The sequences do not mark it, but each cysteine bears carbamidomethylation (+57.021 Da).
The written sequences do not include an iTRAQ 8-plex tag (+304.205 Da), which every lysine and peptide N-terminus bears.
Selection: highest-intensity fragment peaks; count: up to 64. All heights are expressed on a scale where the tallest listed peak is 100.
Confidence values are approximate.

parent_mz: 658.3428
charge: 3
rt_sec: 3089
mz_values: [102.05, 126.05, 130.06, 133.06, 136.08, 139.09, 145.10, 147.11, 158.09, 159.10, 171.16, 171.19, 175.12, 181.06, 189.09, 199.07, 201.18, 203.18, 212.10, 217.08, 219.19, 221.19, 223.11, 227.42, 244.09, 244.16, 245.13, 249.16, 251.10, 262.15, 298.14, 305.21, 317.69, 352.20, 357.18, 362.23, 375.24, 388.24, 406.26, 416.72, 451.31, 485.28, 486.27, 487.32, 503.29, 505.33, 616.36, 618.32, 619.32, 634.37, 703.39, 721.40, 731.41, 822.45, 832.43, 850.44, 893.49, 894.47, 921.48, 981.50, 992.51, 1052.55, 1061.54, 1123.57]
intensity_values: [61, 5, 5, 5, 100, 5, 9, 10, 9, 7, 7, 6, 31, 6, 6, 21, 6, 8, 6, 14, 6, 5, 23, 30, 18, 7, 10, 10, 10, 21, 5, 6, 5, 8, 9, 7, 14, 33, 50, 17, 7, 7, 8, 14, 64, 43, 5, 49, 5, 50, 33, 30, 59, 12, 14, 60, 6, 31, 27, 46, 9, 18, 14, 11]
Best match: TVESEAASYLDQISR 99%
Formula: C77[13C]7H137N22[15N]O31
Theoretical neutral mass: 1972.0056 Da
Precursor mass error: +0.5 ppm
Backbone bonds with an ion: 14 of 14
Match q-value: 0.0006
Observed mass: 1972.007 Da
Residues the ladder does not order: none
Fragment ions:
  102.05 imm. E
  136.08 imm. Y
  158.09 y(1)-NH3
  175.12 y(1)
  189.09 int. ES-CO
  199.07 int. ES-H2O
  217.08 int. ES
  223.11 int. SY-CO
  244.09 int. DQ
  245.13 y(2)-NH3
  251.10 int. SY
  262.15 y(2)
  305.21 tag ion
  357.18 int. LDQ
  375.24 y(3)
  406.26 b(1)
  485.28 y(4)-H2O
  486.27 y(4)-NH3
  487.32 b(2)-H2O
  503.29 y(4)
  505.33 b(2)
  616.36 b(3)-H2O
  618.32 y(5)
  634.37 b(3)
  703.39 b(4)-H2O
  721.40 b(4)
  731.41 y(6)
  822.45 a(5)
  832.43 b(5)-H2O
  850.44 b(5)
  894.47 y(7)
  921.48 b(6)
  981.50 y(8)
  992.51 b(7)
  1052.55 y(9)
  1061.54 b(8)-H2O
  1123.57 y(10)

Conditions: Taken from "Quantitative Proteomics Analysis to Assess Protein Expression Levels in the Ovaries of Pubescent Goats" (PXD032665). The biological source of the sample is Capra hircus. The sample: strain: Anhui white goat; material: ovary; itraq mix: prepubertal and pubertal ovaries. For digestion, trypsin was used. Instrument for these spectra: Q Exactive HF.